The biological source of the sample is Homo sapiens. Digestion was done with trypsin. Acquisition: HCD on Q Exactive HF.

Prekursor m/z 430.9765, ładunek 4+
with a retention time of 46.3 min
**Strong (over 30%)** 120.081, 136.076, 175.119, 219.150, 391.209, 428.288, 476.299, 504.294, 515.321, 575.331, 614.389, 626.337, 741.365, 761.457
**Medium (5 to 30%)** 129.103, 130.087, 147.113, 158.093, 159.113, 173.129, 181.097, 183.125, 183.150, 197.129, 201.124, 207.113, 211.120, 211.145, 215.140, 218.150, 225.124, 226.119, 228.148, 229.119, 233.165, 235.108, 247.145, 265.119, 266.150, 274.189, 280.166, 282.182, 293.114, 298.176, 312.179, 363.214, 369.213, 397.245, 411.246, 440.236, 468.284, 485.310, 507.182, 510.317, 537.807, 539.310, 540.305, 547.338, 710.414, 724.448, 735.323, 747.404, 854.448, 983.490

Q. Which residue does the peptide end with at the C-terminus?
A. It is arginine (R).

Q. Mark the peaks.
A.
175.119  y1 +R
312.179  y2 +H
440.236  y3 +Q
539.310  y4 +V
626.337  y5 +S
741.365  y6 +N[+0.9840]
854.448  y7 +L
983.490  y8 +E
228.148  b2 +RA
391.209  b3 +Y
504.294  b4 +I
575.331  b5 +A
158.093  y1-17
211.120  b2-17
363.214  a3
476.299  a4
547.338  a5
136.076  imm Y

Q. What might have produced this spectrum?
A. RAYIAYELN[+0.9840]SVQHR 99%

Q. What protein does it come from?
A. Acetyl-CoA carboxylase 1 (ACACA, Q13085), residues 1156 to 1169.

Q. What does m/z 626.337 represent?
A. That peak, m/z 626.337, is y5: the last 5 residues (SVQHR), charge 1+.